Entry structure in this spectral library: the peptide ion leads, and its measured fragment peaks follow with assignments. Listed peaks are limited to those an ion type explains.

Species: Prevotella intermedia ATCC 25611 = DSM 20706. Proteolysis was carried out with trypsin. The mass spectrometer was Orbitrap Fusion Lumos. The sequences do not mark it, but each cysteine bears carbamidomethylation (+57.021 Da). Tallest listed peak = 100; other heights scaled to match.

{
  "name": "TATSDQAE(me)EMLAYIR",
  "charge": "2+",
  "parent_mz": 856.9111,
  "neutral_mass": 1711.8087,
  "mass": [1439.6914, 1352.6526, 1237.6259, 1109.5643, 1038.5297, 895.4693, 766.4274, 635.3867, 522.3033, 458.1871, 451.2667, 288.2023, 274.1393, 189.0860, 175.1187, 173.0917, 145.0967, 136.0752, 101.0703],
  "intensity": [27, 41, 49, 95, 100, 59, 67, 16, 43, 17, 49, 30, 18, 13, 64, 77, 51, 29, 7],
  "ann": ["y12", "y11", "y10", "y9", "y8", "y7", "y6", "y5", "y4", "b5-H2O", "y3", "y2", "b3", "internal TS", "y1", "b2", "a2", "immonium Y", "immonium Q"]
}
ID confidence: 0.90

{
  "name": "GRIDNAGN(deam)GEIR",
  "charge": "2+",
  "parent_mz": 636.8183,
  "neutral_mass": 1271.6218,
  "mass": [1098.5156, 1070.5155, 1059.5051, 985.4313, 968.4015, 957.4371, 946.4205, 929.3909, 856.3880, 831.3949, 814.3694, 799.3679, 782.3442, 717.3520, 684.3412, 646.3148, 628.3087, 627.8141, 627.3179, 610.2924, 599.7906, 599.3267, 589.2926, 571.2827, 556.2831, 474.2665, 457.2403, 442.2403, 425.2141, 327.2168, 310.1870, 299.2186, 288.2028, 271.1762, 230.0765, 229.1177, 214.1294, 201.1234, 197.1029, 187.0713, 175.1185, 158.0919, 112.0865, 102.0546],
  "intensity": [12, 8, 16, 71, 2, 18, 20, 3, 10, 41, 4, 89, 2, 10, 10, 17, 21, 20, 12, 3, 3, 2, 10, 7, 5, 97, 2, 50, 4, 2, 5, 3, 100, 12, 2, 2, 12, 3, 19, 2, 38, 7, 4, 3],
  "ann": ["b11", "a11", "y10", "b10", "b10-NH3", "a10", "y9", "y9-NH3", "b9", "y8", "y8-NH3", "b8", "b8-NH3", "y7", "b7", "y6", "parent-NH3 2+", "parent-H2O 2+", "b6", "b6-NH3", "y11-NH3 2+", "a6", "y5", "y5-H2O", "b5", "y4", "y4-NH3", "b4", "b4-NH3", "b3", "b3-NH3", "a3", "y2", "y2-NH3", "internal DN", "internal ID", "b2", "internal ID-CO", "b2-NH3", "internal GE", "y1", "y1-NH3", "immonium R-NH3", "immonium E"]
}
ID confidence: 0.99